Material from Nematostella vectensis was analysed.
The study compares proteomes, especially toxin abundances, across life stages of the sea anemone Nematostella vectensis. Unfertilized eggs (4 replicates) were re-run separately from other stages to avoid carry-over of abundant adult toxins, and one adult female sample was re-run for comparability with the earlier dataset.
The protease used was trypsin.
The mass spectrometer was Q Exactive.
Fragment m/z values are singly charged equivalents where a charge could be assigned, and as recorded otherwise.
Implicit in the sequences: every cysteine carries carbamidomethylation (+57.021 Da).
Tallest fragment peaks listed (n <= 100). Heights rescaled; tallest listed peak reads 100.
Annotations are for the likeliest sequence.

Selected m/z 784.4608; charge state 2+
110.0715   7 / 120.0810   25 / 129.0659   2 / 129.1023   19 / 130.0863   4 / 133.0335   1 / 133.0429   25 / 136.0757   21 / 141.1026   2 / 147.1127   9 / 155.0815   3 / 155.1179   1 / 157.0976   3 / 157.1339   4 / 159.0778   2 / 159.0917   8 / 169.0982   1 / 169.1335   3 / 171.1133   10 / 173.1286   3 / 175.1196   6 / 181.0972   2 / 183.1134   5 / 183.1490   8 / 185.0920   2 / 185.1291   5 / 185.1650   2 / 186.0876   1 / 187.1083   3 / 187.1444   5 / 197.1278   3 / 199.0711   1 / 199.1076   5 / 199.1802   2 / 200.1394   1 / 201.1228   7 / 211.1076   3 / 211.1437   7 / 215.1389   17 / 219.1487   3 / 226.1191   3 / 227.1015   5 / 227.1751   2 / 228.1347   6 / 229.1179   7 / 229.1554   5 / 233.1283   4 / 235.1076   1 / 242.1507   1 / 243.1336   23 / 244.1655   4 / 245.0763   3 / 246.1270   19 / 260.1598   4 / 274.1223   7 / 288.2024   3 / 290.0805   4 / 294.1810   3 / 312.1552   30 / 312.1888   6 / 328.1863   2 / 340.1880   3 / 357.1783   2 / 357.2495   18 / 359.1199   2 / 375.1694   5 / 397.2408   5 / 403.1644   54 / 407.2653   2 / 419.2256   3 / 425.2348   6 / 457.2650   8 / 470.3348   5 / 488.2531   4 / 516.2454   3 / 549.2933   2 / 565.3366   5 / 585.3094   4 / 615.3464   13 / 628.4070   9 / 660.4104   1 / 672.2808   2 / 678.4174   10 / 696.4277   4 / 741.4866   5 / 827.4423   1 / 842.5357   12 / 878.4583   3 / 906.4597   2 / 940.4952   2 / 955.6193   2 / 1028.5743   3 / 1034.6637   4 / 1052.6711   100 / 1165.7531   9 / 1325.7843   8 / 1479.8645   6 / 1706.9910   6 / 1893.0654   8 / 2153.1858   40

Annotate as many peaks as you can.
1052.6711 y10 | 403.1644 b3 | 133.0429 C(cam) immonium | 243.1336 b2 | 129.1023 y1-18 | 357.2495 y3 | 215.1389 a2 | 842.5357 y8 | 628.4070 y6 | 1165.7531 y11 | 147.1127 y1 | 1325.7843 y12 | 741.4866 y7 | 470.3348 y4 | 375.1694 a3 | 130.0863 y1-17 | 488.2531 a4 | 1034.6637 y10-18 | 516.2454 b4 | 955.6193 y9

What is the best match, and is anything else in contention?
LECLPLTIGTLPLK (prob. 0.99)

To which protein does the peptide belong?
PDZ domain-containing protein (NEMVEDRAFT_v1g10117, A7SS78), residues 317 to 330.